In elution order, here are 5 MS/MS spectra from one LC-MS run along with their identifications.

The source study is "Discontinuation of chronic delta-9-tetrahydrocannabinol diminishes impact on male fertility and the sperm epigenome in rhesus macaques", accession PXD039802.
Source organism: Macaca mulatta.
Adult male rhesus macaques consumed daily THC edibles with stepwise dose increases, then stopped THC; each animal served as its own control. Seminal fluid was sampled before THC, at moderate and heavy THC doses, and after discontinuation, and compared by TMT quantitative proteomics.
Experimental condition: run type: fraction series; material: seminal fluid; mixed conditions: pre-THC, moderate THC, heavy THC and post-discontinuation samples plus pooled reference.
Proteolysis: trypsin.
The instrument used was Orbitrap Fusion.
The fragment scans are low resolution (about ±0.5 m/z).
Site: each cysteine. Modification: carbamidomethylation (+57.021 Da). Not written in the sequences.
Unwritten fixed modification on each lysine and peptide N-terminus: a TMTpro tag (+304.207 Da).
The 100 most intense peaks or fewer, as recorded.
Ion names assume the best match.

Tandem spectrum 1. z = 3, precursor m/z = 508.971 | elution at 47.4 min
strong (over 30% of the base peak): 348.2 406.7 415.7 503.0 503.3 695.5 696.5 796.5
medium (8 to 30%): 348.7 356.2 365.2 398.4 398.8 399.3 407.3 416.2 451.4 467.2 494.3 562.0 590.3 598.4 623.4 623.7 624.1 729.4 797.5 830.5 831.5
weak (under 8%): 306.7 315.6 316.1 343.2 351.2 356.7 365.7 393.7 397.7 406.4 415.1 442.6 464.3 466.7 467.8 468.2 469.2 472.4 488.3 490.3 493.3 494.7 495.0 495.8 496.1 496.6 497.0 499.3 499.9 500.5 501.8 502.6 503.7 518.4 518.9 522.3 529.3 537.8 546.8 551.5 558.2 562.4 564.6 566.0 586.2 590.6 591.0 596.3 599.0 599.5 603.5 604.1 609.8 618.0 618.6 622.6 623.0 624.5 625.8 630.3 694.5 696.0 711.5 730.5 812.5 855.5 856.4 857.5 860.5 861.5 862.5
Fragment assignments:
451.4  y1 +K
598.4  y2 +F
695.5  y3 +P
348.2  y3++
796.5  y4 +T
398.8  y4++
529.3  b2 +SH
630.3  b3 +T
729.4  b4 +V
365.2  b4++
830.5  b5 +T
415.7  b5++
356.2  b4-H2O++
406.7  b5-H2O++
503.0  precursor-H2O+++
730.5  b4 isotope
797.5  y4 isotope
831.5  b5 isotope
Matches:
#1 SHTVTPFK, probability 99%

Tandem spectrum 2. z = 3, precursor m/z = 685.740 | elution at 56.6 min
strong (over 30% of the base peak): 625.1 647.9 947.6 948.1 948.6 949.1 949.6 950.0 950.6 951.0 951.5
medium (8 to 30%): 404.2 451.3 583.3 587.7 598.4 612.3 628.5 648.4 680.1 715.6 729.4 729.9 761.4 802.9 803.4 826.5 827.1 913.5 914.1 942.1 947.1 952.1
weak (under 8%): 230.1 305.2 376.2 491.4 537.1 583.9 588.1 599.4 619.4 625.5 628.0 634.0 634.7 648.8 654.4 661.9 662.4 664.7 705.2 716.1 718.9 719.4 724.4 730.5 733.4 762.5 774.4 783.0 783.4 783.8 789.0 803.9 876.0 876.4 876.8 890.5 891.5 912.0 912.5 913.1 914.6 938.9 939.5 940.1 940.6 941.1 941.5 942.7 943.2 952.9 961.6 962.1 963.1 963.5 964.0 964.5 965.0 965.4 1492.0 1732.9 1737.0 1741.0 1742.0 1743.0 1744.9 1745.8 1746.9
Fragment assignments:
451.3  y1 +K
598.4  y2 +F
761.4  y3 +Y
890.5  y4 +E
661.9  y5++ +K
718.9  y6++ +N
826.5  y8++ +SQ
404.2  b1 +V
491.4  b2 +S
619.4  b3 +Q
733.4  b4 +N
583.3  b5++ +K
647.9  b6++ +E
729.4  b7++ +Y
802.9  b8++ +F
376.2  a1
680.1  precursor-H2O+++
599.4  y2 isotope
762.5  y3 isotope
891.5  y4 isotope
Matches:
#1 VSQNKEYFK, probability 90%

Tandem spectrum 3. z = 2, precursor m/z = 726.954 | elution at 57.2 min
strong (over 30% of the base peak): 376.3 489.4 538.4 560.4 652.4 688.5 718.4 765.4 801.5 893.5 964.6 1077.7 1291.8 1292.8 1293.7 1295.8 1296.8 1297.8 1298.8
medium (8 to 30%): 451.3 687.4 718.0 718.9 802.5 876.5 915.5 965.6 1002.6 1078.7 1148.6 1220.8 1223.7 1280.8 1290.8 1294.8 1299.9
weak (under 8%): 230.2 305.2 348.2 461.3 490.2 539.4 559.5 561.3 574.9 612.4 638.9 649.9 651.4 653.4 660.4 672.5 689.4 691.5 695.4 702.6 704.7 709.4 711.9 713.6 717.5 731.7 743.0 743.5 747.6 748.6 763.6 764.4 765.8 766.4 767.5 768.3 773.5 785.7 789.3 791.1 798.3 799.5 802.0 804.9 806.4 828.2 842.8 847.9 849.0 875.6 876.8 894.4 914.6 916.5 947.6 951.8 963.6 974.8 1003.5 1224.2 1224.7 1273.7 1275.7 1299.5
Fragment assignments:
451.3  y1 +K
538.4  y2 +S
652.4  y3 +N
765.4  y4 +L
893.5  y5 +Q
964.6  y6 +A
1077.7  y7 +I
376.3  b1 +A
489.4  b2 +I
560.4  b3 +A
688.5  b4 +Q
801.5  b5 +L
915.5  b6 +N
1002.6  b7 +S
875.6  y5-H2O
876.5  y5-NH3
947.6  y6-NH3
348.2  a1
461.3  a2
773.5  a5
718.0  precursor-H2O++
490.2  b2 isotope
561.3  b3 isotope
653.4  y3 isotope
689.4  b4 isotope
894.4  y5 isotope
916.5  b6 isotope
965.6  y6 isotope
1003.5  b7 isotope
1078.7  y7 isotope
Matches:
#1 AIAQLNSK, probability 99%

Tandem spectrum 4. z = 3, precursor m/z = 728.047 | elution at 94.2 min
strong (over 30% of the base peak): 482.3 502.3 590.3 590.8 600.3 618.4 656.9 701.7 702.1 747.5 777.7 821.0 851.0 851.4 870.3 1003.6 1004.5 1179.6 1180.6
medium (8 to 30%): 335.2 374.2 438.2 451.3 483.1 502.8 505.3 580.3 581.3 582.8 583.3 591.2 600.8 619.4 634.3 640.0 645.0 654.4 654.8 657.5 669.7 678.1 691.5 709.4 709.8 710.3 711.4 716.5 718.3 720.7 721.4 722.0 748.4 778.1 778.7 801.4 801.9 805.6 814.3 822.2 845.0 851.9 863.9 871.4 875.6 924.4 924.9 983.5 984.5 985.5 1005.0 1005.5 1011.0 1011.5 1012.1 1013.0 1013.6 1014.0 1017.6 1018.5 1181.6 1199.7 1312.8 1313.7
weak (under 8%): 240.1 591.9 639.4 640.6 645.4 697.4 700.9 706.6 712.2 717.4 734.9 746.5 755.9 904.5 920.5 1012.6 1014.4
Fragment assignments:
335.2  y2 +CR
482.3  y3 +F
581.3  y4 +V
710.3  y5 +E
870.3  y6 +C
983.5  y7 +L
1179.6  y9 +PV
590.3  y9++
654.4  y10++ +Q
718.3  y11++ +Q
505.3  b2 +TV
618.4  b3 +I
747.5  b4 +E
875.6  b5 +Q
1003.6  b6 +Q
502.3  b6++
1199.7  b8 +PV
600.3  b8++
1312.8  b9 +L
656.9  b9++
801.4  b11++ +CE
851.0  b12++ +V
924.4  b13++ +F
645.4  y10-H2O++
483.1  y3 isotope
619.4  b3 isotope
711.4  y5 isotope
748.4  b4 isotope
871.4  y6 isotope
984.5  y7 isotope
1180.6  y9 isotope
1313.7  b9 isotope
Matches:
#1 TVIEQQPVLCEVFCR, probability 99%

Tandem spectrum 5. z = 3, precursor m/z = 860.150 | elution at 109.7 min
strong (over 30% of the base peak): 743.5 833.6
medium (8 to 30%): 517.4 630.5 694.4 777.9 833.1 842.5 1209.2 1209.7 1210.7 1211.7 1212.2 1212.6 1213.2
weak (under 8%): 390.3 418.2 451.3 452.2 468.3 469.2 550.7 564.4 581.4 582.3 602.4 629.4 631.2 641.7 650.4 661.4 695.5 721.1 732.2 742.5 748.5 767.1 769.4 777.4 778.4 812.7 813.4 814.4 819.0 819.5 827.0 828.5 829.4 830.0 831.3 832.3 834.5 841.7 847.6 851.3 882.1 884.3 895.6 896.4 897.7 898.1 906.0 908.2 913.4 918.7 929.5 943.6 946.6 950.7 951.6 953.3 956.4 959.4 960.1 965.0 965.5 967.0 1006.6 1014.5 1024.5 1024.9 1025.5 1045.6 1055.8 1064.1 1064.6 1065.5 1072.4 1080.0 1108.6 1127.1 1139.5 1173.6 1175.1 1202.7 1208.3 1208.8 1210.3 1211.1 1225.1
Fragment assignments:
451.3  y1 +K
661.4  y3 +PL
748.5  y4 +S
895.6  y5 +F
1024.5  y6 +E
1139.5  y7 +D
819.0  y11++
1064.1  y15++
813.4  b4
777.9  b10++
842.5  b11++ +E
959.4  b13++ +FS
833.6  b11-H2O++
814.4  b4 isotope
Matches:
#1 FVVYEVLREDEFSPLK, probability 99%